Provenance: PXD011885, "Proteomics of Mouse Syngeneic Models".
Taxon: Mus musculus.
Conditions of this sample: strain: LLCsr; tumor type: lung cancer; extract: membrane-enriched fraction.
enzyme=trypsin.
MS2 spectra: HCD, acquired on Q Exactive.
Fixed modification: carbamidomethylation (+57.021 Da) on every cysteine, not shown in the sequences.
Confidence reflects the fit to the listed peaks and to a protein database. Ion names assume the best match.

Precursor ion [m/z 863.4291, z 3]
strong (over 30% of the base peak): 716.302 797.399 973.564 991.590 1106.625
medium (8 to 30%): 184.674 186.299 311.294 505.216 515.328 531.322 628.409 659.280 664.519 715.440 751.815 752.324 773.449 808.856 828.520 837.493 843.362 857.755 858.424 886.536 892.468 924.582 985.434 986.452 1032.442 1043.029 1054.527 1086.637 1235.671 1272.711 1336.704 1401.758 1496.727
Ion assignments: {"y5": 531.322, "y7 +LE": 773.449, "y8 +L": 886.536, "y9 +S": 973.564, "y10 +L": 1086.637, "y12 +DA": 1272.711, "y13 +E": 1401.758, "b6": 505.216, "b16²⁺": 716.302, "b17²⁺ +A": 751.815, "b13-H2O": 1032.442, "b19-NH3²⁺": 843.362, "precursor-NH3³⁺": 857.755, "b17²⁺+i": 752.324}
Putative peptide: (pyro)-QGAAGHGGGSSLSHEDALSLLEGLVSR
ID confidence: 90%
Molecular formula: C108H174N34O40; Share of listed intensity explained: 44%; Bond coverage: 9 of 26; Observed mass: 2587.265 Da; Order not shown by the fragments: Q1-H6, G7-H14, L21-E22, G23-R27